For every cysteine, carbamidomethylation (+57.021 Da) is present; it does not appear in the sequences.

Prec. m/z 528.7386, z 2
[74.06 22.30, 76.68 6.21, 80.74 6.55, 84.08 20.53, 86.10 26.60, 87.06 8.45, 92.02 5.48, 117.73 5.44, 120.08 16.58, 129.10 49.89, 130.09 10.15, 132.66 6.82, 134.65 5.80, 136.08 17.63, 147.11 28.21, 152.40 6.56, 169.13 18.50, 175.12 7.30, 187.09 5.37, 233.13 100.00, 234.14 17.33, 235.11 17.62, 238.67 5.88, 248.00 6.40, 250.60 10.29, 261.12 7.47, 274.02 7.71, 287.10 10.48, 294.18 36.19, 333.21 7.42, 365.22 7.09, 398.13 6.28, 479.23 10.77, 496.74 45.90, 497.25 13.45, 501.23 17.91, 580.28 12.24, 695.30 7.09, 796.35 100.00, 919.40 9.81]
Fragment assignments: a2 at 233.13, y7 at 796.35, y1-18 at 129.10, parent-64^2 at 496.74, y1 at 147.11, imm. L/I at 86.10, imm. T at 74.06, imm. K-17 at 84.08, y2 at 234.14, y5 at 580.28, y1-17 at 130.09, b2 at 261.12, y3 at 333.21, y6 at 695.30
Assignment: M(ox)ITDCSVSK
Match probability: 0.99
Mods: oxidation on M1
Calculated mass: 1055.4627 Da
Share of listed intensity explained: 62%
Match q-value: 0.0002
Measured neutral mass: 1055.463 Da
Stretches of unproven order: M1-I2, C5-S6

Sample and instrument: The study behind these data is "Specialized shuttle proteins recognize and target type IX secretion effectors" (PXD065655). The sample is from Flavobacterium johnsoniae. The study asks which PorP/SprF-like shuttle proteins recognize Type B C-terminal domains (CTDs) of type IX secretion substrates in Flavobacterium johnsoniae. Strains producing sfGFP fused to various CTDs, or periplasmic sfGFP as a control, were cross-linked and anti-GFP pull-downs were analysed by label-free quantitative proteomics, with three biological replicates each injected three times. Recorded for this sample: strain: CJ1827 (streptomycin-resistant derivative of ATCC 17061); material: cell lysate; medium: Casitone Yeast Extract (CYE); extract: anti-GFP co-immunoprecipitation after DSSO cross-linking. The protease here was trypsin. Spectra were acquired on Q Exactive Plus. Fragments with a clear isotope pattern were recalculated as singly charged ions.